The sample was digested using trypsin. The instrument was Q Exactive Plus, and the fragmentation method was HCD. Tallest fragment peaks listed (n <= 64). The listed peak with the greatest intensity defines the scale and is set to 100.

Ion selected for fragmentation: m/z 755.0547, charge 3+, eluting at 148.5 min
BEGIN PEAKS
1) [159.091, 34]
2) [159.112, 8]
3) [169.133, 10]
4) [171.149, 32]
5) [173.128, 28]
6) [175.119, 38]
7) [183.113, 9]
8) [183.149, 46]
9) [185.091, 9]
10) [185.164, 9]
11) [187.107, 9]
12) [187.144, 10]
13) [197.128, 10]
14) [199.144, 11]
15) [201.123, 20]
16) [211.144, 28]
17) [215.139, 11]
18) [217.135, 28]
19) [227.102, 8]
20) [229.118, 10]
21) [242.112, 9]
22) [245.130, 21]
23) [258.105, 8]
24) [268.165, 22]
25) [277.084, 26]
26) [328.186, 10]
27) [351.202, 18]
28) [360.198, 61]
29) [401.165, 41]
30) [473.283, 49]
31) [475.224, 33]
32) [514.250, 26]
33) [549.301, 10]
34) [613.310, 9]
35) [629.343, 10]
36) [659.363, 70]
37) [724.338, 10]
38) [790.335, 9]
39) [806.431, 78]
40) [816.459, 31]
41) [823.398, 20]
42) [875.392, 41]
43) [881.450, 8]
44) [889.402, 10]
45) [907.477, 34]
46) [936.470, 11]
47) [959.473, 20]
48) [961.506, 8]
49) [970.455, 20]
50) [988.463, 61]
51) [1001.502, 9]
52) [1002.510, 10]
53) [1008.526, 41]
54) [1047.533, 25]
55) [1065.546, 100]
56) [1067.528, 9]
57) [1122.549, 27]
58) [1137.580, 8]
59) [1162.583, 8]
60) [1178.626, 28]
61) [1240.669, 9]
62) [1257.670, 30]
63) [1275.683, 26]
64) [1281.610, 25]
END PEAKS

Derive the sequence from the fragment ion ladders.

The precursor is at m/z 755.0547, its charge is 3+, and its neutral mass is 2262.142 Da.

y-ion series, C-terminus onward, starting at 19.018 (water plus a proton):
y1 175.119: +156.101 = R
y3 360.198: +185.079 = a gap consistent with A + N, or G + Q
y4 473.283: +113.085 = L/I
y5 659.363: +186.080 = W
y6 806.431: +147.068 = F
y7 907.477: +101.046 = T
y8 1008.526: +101.049 = T
y9 1065.546: +57.020 = G
y10 1178.626: +113.080 = L/I
y11 1275.683: +97.057 = P
The whole peptide (MH+) lies 987.47 above the last y ion, matching unidentified residues

Reading from the N-terminal end, the b series starts at a proton (1.007):
b2 199.144: +198.137 = tentatively V + V
b3 328.186: +129.042 = E
b4 475.224: +147.038 = M(+15.99)
b(n) 988.463: +513.239 = unidentified residues

From these steps alone: {198.137}EM(+15.99){513.239}PLGTTFWL{185.079}R. Each L may be isoleucine.

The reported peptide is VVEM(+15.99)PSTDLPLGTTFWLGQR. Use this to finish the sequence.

Gap 198.137 -> VV (198.137)
Gap 513.239 -> PSTDL (513.243)
Gap 185.079 -> GQ (185.080)
Peptide mass: 2262.135 Da (calculated).

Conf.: 99%
Matched peaks:
159.09  Imm-W
171.15  a2
175.12  y1
183.15  LP-CO internal
185.09  PS internal
199.14  b2
201.12  VE-CO internal
211.14  LP internal
229.12  VE internal
268.17  PLG internal
277.08  EM(+15.99) internal
328.19  b3
360.20  y3
401.17  PSTD internal
473.28  y4
475.22  b4
514.25  PSTDL internal
629.34  y11-H2O(2+)
659.36  y5
806.43  y6
907.48  y7
959.47  y17-H2O(2+)
970.46  b9-H2O
988.46  b9
1008.53  y8
1047.53  y9-H2O
1065.55  y9
1178.63  y10
1257.67  y11-H2O
1275.68  y11